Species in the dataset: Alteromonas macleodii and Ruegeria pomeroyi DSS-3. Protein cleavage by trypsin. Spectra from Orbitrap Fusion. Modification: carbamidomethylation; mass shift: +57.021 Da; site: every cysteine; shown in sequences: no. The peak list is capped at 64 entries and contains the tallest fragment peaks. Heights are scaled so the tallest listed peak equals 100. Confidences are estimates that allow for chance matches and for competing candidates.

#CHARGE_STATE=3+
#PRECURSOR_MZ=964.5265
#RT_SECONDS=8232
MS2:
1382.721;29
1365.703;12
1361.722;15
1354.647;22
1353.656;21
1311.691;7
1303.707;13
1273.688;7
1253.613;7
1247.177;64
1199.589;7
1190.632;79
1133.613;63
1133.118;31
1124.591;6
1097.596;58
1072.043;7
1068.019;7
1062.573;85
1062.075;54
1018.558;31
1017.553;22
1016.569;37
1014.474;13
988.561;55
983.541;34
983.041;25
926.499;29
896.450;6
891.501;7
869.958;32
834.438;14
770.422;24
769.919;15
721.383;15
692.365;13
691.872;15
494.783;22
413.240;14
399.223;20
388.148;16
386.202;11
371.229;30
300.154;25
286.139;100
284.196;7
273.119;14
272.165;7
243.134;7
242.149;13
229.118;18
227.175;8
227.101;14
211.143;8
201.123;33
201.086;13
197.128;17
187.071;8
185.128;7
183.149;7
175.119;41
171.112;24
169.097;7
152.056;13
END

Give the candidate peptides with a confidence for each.
VADILDAASALLAERPPGDLNTSLIAER
Probability: 90%
Lower-ranked matches: n/a

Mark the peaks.
171.11: b2+ | 175.12: y1+ | 185.13: internal-AL | 187.07: internal-AD | 201.09: internal-AE | 201.12: internal-SL | 227.18: internal-IL | 229.12: internal-DI | 286.14: b3+ | 300.15: internal-ADI | 371.23: a4+ | 399.22: b4+ | 413.24: internal-ADIL | 691.87: y13++ | 769.92: y14++ | 770.42: y14++ isotope | 834.44: y15++ | 869.96: y16++ | 926.50: y17++ | 983.04: y18++ | 983.54: y18++ isotope | 1016.57: y9+ | 1018.56: y19++ | 1062.08: y20++ | 1062.57: y20++ isotope | 1097.60: y21++ | 1124.59: y22-NH3++ | 1133.12: y22++ | 1133.61: y22++ isotope | 1190.63: y23++ | 1247.18: y24++ | 1303.71: y25++ | 1365.70: y13-NH3+ | 1382.72: y13+
Probably mixed in: SGGAILGESSDALELSEGDLPPVIYFPR (3+, m/z 963.82): 273.12: b4+ | 386.20: b5+ | 988.56: y8+ | 1273.69: y11+